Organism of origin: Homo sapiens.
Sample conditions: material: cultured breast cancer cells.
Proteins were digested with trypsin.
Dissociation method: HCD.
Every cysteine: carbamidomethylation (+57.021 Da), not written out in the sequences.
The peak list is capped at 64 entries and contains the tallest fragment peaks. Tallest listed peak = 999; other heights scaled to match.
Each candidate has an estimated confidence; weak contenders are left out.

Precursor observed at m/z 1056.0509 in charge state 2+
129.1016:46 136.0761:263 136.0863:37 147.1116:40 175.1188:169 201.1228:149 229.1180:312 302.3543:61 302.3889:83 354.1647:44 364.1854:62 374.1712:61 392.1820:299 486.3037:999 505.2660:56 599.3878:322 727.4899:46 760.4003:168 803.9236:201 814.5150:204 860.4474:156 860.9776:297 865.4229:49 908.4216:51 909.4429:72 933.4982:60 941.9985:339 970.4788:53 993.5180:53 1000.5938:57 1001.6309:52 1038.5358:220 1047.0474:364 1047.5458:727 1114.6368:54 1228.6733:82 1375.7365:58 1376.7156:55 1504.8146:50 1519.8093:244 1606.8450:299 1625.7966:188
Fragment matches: Y immonium = 136.08, y1 = 175.12, a2 = 201.12, b2 = 229.12, a3 = 364.19, b3-H2O = 374.17, b3 = 392.18, y4 = 486.30, b4 = 505.27, y5 = 599.39, y6 = 727.49, y13++ = 760.40, y14++ = 803.92, y7 = 814.52, y16++ = 942.00, y8 = 1000.59, precursor-H2O++ = 1047.05, precursor-NH3++ = 1047.55, y9 = 1114.64, y10 = 1228.67, y11 = 1375.74, y13 = 1519.81, y14 = 1606.85, b14 = 1625.80
Putative peptide: EVYLSGSFNNWSKLPLTR
Match probability: 0.99
PTMs: none
Chemical formula: C97H147N25O28
Calculated monoisotopic mass: 2110.0847 Da
Precursor error: +1.2 ppm
Backbone bonds with an ion: 13 of 17
Neutral mass: 2110.087 Da